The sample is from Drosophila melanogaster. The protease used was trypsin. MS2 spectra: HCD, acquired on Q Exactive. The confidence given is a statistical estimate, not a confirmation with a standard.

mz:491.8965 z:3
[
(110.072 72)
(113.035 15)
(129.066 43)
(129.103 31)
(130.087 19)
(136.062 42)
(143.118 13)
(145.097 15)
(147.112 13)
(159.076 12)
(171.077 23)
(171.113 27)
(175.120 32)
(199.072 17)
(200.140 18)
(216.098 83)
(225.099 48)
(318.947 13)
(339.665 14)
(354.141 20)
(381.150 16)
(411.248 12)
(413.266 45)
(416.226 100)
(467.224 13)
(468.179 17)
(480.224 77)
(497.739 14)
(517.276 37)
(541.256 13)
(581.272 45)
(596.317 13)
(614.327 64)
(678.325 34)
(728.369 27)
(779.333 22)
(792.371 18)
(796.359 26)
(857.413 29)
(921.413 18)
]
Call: TNISHENPTGTM[+15.9949]R [0.99]
Mass error: -0.1 ppm
Backbone bonds with an ion: 7 of 12
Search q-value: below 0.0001
From protein: Discs large 5, isoform A (Dlg5, Q9VKG8)
Precursor neutral mass: 1472.668 Da
Order not fixed by the main ion series: T1-N2, I3-H5, G10-M12
Explained peaks:
[
(110.072 72) (imm H)
(113.035 15) (none)
(129.066 43) (none)
(129.103 31) (none)
(130.087 19) (none)
(136.062 42) (none)
(143.118 13) (none)
(145.097 15) (none)
(147.112 13) (none)
(159.076 12) (none)
(171.077 23) (none)
(171.113 27) (none)
(175.120 32) (y1)
(199.072 17) (b2-NH3)
(200.140 18) (none)
(216.098 83) (b2)
(225.099 48) (none)
(318.947 13) (none)
(339.665 14) (y6++)
(354.141 20) (internal-SHE)
(381.150 16) (internal-HEN)
(411.248 12) (none)
(413.266 45) (none)
(416.226 100) (y4-CH4SO)
(467.224 13) (internal-ISHE)
(468.179 17) (none)
(480.224 77) (y4)
(497.739 14) (b9++)
(517.276 37) (y5-CH4SO)
(541.256 13) (none)
(581.272 45) (y5)
(596.317 13) (none)
(614.327 64) (y6-CH4SO)
(678.325 34) (y6)
(728.369 27) (y7-CH4SO)
(779.333 22) (b7-NH3)
(792.371 18) (y7)
(796.359 26) (b7)
(857.413 29) (y8-CH4SO)
(921.413 18) (y8)
]